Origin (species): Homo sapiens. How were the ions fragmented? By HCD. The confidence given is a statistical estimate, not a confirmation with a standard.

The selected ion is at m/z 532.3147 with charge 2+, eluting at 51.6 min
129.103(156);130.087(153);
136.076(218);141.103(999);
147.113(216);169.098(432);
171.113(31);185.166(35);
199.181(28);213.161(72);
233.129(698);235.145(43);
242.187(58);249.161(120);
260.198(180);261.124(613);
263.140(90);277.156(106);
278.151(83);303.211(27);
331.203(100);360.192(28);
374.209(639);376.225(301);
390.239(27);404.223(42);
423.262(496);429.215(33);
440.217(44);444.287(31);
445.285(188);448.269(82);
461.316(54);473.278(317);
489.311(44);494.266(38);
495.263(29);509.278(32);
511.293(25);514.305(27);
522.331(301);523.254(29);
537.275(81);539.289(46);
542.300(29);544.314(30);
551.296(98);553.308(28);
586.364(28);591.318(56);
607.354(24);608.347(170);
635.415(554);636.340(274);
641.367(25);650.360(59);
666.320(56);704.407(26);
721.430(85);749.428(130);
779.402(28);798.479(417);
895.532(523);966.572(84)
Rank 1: PAPYLVYLK
Confidence: 99%
Theoretical neutral mass: 1062.6114 Da | Mass error: +3.3 ppm | Cleavages seen: 8 of 8 | From protein: Probable inactive serine protease 37 (PRSS37, A4D1T9) | Order not shown by the fragments: none
Ions assigned: y_1-H2O+ = 129.103, y_1-NH3+ = 130.087, immonium Y = 136.076, a_2+ = 141.103, y_1+ = 147.113, b_2+ = 169.098, LV-CO internal = 185.166, LV internal = 213.161, PY-CO internal = 233.129, VY-CO internal = 235.145, y_2-H2O+ = 242.187, YL-CO internal = 249.161, y_2+ = 260.198, PY internal = 261.124, VY internal = 263.140, YL internal = 277.156, PYL internal = 374.209, YLV internal = 376.225, y_3+ = 423.262, b_4+ = 429.215, y_7++ = 448.269, PYLV internal = 473.278, LVYL internal = 489.311, a_5+ = 514.305, y_4+ = 522.331, YLVY internal = 539.289, b_5+ = 542.300, y_5+ = 635.415, PYLVY internal = 636.340, b_6+ = 641.367, PYLVYL internal = 749.428, y_6+ = 798.479, y_7+ = 895.532, y_8+ = 966.572